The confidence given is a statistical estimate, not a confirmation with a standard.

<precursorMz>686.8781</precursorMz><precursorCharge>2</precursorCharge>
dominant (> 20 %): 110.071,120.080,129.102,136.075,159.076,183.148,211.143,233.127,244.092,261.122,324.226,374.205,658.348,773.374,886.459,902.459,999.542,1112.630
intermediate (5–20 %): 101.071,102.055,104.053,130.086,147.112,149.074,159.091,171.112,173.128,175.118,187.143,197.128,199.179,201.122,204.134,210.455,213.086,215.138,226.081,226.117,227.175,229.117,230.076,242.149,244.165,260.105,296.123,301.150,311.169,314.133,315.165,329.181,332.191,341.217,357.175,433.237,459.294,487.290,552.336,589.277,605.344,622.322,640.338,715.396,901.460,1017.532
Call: YPLLIDPQTQGK
Estimated confidence: 99%
Close rivals: none found
Theoretical neutral mass: 1371.7398 Da
Bonds covered: 10 of 11
Protein match: LOW QUALITY PROTEIN: dynein heavy chain 8, axonemal-like (LOC116303772, A0A6P8ISM8)
Position in protein: 3523-3534
Measured neutral mass: 1371.742 Da
Residues whose order the peaks leave open: P7-Q8
What each peak is: Imm-Q (101.071), y1-H2O (129.102), y1-NH3 (130.086), Imm-Y (136.075), y1 (147.112), int. PL-CO (183.148), int. LL-CO (199.179), int. ID-CO (201.122), y2 (204.134), int. PL (211.143), int. DP (213.086), int. PQ (226.117), int. LL (227.175), int. ID (229.117), a2 (233.127), b2 (261.122), y3-NH3 (315.165), int. PLL (324.226), y3 (332.191), b3 (374.205), y4 (433.237), a4 (459.294), b4 (487.290), int. PLLID (552.336), y11^2 (605.344), y6-H2O (640.338), y6 (658.348), b6 (715.396), y7 (773.374), y8 (886.459), y9 (999.542), y10 (1112.630)

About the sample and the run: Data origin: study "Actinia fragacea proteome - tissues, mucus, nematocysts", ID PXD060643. Sample: Actinia fragacea. Sample conditions: extract: SDT buffer protein extract, trypsin digest. Protease for the digest: trypsin. Spectrometer: Q Exactive HF.